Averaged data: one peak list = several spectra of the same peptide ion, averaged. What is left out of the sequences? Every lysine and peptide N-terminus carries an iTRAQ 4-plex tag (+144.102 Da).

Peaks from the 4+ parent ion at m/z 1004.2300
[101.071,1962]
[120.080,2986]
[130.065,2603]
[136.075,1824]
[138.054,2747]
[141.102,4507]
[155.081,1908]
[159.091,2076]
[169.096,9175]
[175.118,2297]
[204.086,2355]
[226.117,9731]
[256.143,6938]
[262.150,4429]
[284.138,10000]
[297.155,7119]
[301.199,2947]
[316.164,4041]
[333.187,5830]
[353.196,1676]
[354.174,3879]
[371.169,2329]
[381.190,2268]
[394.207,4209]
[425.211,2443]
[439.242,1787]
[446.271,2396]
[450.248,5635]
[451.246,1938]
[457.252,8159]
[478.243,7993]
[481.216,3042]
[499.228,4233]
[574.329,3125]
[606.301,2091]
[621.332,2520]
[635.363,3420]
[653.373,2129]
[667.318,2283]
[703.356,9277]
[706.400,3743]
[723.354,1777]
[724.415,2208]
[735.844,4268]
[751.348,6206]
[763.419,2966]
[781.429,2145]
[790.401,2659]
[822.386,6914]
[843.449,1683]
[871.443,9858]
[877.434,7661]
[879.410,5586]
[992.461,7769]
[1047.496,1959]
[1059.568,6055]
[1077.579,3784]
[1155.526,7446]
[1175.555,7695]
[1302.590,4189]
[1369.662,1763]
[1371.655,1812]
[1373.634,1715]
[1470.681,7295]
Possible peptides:
#1 GVSS[Phospho]PVAGPAQPPPWPQPAPWSQPAFYDSSEQIASR: 0.80
#2 GVS[Phospho]SPVAGPAQPPPWPQPAPWSQPAFYDSSEQIASR: 0.20
These differ only in where the modification sits.
From protein: Synaptopodin-2 (Synpo2, Q91YE8)
Residues: 627-662
Matched peaks (first sequence):
101.071	Q immonium
120.080	F immonium
136.075	Y immonium
141.102	internal-PA-CO
155.081	internal-GP
159.091	W immonium
169.096	internal-PA
175.118	y1
226.117	internal-QP
256.143	internal-PW-CO
262.150	y2
284.138	internal-PW
297.155	internal-PAQ
301.199	b2
316.164	y3-NH3
333.187	y3
354.174	internal-GPAQ
371.169	internal-PWS
381.190	internal-PPW
394.207	internal-PAQP
446.271	y4
457.252	b4-H3PO4
478.243	internal-PPPW
499.228	internal-PWSQ
574.329	y5
606.301	internal-PPWPQ
653.373	b6-H3PO4
667.318	internal-PAPWSQ
703.356	internal-PPPWPQ
723.354	a6
724.415	b7-H3PO4
735.844	y13++
751.348	b6
781.429	b8-H3PO4
790.401	y7
822.386	b7
877.434	y8
879.410	b8
992.461	y9
1047.496	b10
1077.579	b11-H3PO4
1155.526	y10
1175.555	b11
1302.590	y11
1369.662	b13
1371.655	y24++
1373.634	y12
1470.681	y13

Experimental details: Species sampled: Mus musculus. The fragmentation method was HCD.